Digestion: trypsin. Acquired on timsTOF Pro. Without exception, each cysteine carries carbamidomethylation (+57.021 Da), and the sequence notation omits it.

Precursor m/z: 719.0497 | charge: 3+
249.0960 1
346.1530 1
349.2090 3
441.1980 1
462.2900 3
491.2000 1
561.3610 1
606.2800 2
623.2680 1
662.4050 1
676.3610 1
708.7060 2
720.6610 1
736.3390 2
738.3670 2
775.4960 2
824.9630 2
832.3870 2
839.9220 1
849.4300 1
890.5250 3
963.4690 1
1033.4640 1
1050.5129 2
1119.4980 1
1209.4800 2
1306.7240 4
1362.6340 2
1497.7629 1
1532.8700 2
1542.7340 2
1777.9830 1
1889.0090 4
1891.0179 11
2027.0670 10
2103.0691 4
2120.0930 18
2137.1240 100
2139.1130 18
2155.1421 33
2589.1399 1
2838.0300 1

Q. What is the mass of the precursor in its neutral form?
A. Evaluating 3 × (m/z − 1.00728) gives 2154.127 Da.

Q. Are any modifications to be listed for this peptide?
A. No modification to report.

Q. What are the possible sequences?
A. {"QHNQDLINSSKDLTVLTTK": 0.99}

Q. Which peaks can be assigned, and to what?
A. 249.0960 = b2-17; 349.2090 = y3; 462.2900 = y4; 491.2000 = b4-17; 561.3610 = y5; 662.4050 = y6; 676.3610 = y18^3; 736.3390 = b6; 738.3670 = b13-18^2; 775.4960 = y7; 832.3870 = b7-17; 849.4300 = b7; 890.5250 = y8; 963.4690 = b8; 1033.4640 = b9-17; 1050.5129 = b9; 1119.4980 = b10-18; 1306.7240 = y12; 1362.6340 = b12-18; 1532.8700 = y14; 2027.0670 = y18; 2155.1421 = parent